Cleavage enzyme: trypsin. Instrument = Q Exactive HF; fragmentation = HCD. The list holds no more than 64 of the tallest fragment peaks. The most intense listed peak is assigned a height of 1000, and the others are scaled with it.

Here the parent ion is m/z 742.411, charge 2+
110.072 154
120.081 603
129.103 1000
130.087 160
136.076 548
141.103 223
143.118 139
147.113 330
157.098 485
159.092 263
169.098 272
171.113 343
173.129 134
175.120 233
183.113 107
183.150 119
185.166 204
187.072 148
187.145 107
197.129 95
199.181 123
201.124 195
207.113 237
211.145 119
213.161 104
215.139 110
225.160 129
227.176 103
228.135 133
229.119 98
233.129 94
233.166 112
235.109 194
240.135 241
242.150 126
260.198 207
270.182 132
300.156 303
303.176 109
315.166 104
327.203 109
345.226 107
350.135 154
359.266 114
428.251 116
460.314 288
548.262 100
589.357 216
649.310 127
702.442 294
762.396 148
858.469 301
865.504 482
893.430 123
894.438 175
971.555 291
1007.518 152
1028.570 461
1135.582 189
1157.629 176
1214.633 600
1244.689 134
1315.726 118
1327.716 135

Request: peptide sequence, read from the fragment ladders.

Precursor m/z 742.411 at 2+ works out to 1482.807 Da neutral mass.

Stepping through the y ions from the C-terminus, beginning from water plus a proton (19.018):
y1 147.113: +128.095 = K
y2 260.198: +113.085 = L/I
y3 359.266: +99.068 = V
y4 460.314: +101.048 = T
y5 589.357: +129.043 = E
y6 702.442: +113.085 = L/I
y7 865.504: +163.062 = Y
y8 1028.570: +163.066 = Y
y(n) 1214.633: +186.063 = possibly W, or A + D, or E + G
y(n) 1327.716: +113.083 = L/I
From the end of the y ladder to the whole peptide (MH+): 156.10 = possibly R, or G + V

b ions, from the N-terminus, starting at a proton (1.007):
b(n) 157.098: +156.091 = possibly R, or G + V
b(n) 270.182: +113.084 = L/I
b(n) 327.203: +57.021 = G

Between the cleavages of b 327.203 and y 1028.570, by the precursor mass: 129.05 = E

From these steps alone: {156.091}LGEYYLETVLK. L is written for L/I.

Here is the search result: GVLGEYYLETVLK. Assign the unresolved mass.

156.091 = GV (calculated 156.090)
The whole peptide comes to 1482.797 Da, against 1482.807 measured.

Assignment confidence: very high, 99%
Marked peaks: a2 at 129.103, y10 at 1214.633, imm(Y) at 136.076, b2 at 157.098, y7 at 865.504, y8 at 1028.570, int(LG) at 171.113, y1 at 147.113, int(LGE) at 300.156, y6 at 702.442, y4 at 460.314, y5 at 589.357, y2 at 260.198, int(VL-CO) at 185.166, int(TV) at 201.124, y1-NH3 at 130.087, int(GEY) at 350.135, int(GE) at 187.072, int(LG-CO) at 143.118, y11 at 1327.716, int(TV-CO) at 173.129, b3 at 270.182, y3 at 359.266, b4 at 327.203, int(TV-H2O) at 183.113, int(VL) at 213.161